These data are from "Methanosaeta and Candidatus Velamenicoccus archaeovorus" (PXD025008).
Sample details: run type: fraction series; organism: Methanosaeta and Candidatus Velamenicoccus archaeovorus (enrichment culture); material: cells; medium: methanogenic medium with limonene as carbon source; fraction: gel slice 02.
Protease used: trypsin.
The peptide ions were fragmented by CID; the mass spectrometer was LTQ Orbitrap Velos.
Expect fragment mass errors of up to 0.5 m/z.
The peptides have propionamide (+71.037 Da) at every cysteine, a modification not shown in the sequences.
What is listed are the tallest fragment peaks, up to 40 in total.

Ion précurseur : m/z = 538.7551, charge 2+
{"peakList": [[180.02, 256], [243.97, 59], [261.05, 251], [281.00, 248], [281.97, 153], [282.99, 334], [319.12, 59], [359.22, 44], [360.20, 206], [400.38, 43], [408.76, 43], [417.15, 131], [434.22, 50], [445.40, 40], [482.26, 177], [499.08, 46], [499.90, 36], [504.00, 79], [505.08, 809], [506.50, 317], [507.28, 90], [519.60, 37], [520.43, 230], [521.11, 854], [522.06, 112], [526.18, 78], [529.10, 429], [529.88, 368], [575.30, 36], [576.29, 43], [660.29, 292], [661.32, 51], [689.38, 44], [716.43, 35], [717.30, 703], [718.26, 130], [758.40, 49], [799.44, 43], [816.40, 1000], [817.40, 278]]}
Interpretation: IM[Oxidation]VGPEDSGR
Match confidence: 99%
Modified residues: oxidation on M2
Formula: C43H73N13O17S
Calculated monoisotopic mass: 1075.4968 Da
Precursor mass error: -1.1 ppm
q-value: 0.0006
Precursor neutral mass: 1075.496 Da
Residues the ladder does not order: P5-E6, S8-R10
Ion assignments:
mz,ion
261.05,b2
319.12,y3
359.22,y7^2
360.20,b3
408.76,y8^2
417.15,b4 or y4-NH3
434.22,y4
482.26,y9^2
660.29,y6
661.32,y6 isotope
717.30,y7
718.26,y7 isotope
758.40,b7
799.44,y8-NH3
816.40,y8
817.40,y8 isotope